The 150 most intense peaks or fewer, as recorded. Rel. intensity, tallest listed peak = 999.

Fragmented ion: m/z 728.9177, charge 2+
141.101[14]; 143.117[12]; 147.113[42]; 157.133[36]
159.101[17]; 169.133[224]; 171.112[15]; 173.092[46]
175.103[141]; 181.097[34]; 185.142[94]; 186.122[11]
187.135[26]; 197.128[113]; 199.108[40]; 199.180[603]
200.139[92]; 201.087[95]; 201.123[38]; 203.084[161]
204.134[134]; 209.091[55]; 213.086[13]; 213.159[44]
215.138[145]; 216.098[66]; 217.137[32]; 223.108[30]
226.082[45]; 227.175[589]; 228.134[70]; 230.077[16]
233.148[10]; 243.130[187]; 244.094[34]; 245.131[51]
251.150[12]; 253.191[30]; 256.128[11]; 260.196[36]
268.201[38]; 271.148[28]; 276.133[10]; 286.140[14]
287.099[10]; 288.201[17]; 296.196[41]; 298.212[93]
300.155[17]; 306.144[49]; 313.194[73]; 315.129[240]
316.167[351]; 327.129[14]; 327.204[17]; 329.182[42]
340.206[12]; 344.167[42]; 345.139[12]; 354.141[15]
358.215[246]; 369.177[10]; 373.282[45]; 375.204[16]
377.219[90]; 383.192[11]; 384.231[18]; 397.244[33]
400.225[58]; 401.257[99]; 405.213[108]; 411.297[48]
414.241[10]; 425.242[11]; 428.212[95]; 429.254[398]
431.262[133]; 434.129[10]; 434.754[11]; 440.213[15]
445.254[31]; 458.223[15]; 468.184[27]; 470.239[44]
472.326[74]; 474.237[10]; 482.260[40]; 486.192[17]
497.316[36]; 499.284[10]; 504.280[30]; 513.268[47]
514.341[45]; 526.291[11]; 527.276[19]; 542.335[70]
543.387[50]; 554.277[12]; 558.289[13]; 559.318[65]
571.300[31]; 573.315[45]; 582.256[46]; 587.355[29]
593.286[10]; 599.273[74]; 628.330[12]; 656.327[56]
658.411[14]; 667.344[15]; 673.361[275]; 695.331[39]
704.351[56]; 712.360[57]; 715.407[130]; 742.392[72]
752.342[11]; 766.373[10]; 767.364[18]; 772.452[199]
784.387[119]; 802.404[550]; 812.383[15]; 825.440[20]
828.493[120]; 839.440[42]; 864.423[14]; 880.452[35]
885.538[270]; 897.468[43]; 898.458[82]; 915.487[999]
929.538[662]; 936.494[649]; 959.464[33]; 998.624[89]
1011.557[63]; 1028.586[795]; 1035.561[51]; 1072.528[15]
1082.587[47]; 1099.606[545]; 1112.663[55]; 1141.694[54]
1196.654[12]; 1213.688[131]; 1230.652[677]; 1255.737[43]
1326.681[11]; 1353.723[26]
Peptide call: LIMAILENQNLGK (90%)
Modifications: none; Elemental formula: C64H113N17O19S; Matched intensity: 48%; Bond coverage: 10 of 12; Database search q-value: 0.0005; Order not shown by the fragments: N10-L11
Fragment matches: 147.113: y1, 204.134: y2, 431.262: y4, 559.318: y5, 673.361: y6, 802.404: y7, 915.487: y8, 1099.606: y10, 1230.652: y11, 227.175: b2, 358.215: b3, 429.254: b4, 542.335: b5, 186.122: y2-H2O, 784.387: y7-H2O, 898.458: y8-NH3, 1082.587: y10-NH3, 340.206: b3-H2O, 199.180: a2, 401.257: a4, 514.341: a5, 143.117: internal LG-CO, 171.112: internal LG, 200.139: internal NL-CO, 203.084: internal MA, 216.098: internal EN-CO, 217.137: internal IM-CO, 226.082: internal EN-H2O, 228.134: internal NL, 244.094: internal EN, 245.131: internal IM, 298.212: internal AIL, 316.167: internal IMA, 486.192: internal ENQN

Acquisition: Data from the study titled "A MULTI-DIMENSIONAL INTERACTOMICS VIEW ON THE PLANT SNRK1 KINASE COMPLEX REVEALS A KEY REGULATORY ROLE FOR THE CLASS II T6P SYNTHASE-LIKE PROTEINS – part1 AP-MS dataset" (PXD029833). The biological source of the sample is Arabidopsis thaliana. Digested with trypsin.